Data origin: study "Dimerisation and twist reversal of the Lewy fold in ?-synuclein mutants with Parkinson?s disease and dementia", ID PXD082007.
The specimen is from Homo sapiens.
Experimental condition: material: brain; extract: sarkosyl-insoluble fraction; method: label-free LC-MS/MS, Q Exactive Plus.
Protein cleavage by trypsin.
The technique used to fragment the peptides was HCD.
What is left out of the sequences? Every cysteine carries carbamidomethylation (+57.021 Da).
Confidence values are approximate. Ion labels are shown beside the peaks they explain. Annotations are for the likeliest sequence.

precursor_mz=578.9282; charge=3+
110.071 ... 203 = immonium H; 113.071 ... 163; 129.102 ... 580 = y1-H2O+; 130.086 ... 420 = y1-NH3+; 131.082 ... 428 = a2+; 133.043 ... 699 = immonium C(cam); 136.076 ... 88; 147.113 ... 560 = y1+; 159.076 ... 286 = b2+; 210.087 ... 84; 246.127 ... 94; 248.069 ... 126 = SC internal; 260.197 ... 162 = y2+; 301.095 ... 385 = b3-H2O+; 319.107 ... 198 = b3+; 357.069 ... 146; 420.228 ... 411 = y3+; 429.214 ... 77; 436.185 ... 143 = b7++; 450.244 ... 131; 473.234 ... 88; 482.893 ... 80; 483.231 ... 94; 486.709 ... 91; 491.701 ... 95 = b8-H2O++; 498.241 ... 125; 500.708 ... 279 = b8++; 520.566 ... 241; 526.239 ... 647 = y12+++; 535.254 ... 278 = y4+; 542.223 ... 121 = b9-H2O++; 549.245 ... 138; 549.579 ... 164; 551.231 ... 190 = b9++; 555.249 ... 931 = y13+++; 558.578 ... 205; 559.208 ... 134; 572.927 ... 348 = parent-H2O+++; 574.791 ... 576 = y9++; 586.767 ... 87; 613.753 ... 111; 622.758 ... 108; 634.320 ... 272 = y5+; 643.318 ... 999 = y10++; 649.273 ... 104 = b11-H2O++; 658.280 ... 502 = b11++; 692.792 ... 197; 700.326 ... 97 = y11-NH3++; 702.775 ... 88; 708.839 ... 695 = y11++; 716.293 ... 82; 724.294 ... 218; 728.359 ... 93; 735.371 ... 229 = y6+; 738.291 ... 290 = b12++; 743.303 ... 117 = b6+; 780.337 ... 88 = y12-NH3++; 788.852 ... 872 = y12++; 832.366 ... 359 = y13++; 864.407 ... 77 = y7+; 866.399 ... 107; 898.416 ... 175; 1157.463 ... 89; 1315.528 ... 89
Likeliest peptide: ASCMHRQETVDCLK
Match confidence: high, 99%
Formula: C68H115N23O24S3 | Theoretical neutral mass: 1733.7647 Da | Intensity explained: 78% | Bonds covered: 13 of 13 | Observed mass: 1733.763 Da | Residues the ladder does not order: none